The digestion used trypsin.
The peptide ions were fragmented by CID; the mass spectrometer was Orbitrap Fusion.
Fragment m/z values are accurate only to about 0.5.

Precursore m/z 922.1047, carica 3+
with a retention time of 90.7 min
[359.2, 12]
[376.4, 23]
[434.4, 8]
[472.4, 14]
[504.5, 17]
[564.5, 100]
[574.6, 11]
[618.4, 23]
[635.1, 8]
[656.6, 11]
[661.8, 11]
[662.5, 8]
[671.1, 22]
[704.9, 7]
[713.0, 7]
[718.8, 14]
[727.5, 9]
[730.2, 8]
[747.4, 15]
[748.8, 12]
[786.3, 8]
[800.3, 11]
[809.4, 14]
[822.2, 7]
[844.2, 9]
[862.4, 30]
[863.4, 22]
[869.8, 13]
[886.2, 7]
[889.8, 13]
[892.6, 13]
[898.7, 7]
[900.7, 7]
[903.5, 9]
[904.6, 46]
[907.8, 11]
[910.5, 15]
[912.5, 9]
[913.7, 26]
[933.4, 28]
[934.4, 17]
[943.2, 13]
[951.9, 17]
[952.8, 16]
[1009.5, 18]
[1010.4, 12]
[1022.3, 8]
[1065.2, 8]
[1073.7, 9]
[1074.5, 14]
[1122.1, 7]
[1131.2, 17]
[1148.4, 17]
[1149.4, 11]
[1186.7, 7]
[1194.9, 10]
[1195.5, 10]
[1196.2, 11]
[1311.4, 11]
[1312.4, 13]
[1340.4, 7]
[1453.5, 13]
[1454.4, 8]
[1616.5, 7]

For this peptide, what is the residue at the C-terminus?
Lysine (K)

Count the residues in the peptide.
23 residues in total.

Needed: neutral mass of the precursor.
With 1.00728 as the proton mass, (m/z − 1.00728) × 3 = 2763.292 Da.

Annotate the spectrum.
y1 376.4
y2 504.5
y3 618.4
y4 747.4
y5 862.4
y6 933.4
y8 1148.4
y9 1311.4
y9²⁺ 656.6
y11²⁺ 786.3
b10 1022.3
b13 1340.4
b13²⁺ 671.1
b14 1453.5
b14²⁺ 727.5
b15 1616.5
b18²⁺ 951.9
b19²⁺ 1009.5
b21²⁺ 1131.2
b22²⁺ 1194.9
y1-NH3 359.2
b13-H2O²⁺ 661.8
b18-H2O²⁺ 943.2
b20-H2O²⁺ 1065.2
b21-H2O²⁺ 1122.1
y6+i 934.4
y8+i 1149.4
b14+i 1454.4

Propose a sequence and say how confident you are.
#1 TGPIQDHTGDGNFIYSQADENQK[TMT6plex] [confident]

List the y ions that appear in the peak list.
y1, y2, y3, y4, y5, y6, y8, y9 and y11.

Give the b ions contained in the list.
b10, b13, b14, b15, b18, b19, b21 and b22.

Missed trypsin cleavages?
Zero missed sites.

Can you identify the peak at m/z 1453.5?
m/z 1453.5 = b14; the first 14 residues (TGPIQDHTGDGNFI), charge 1+.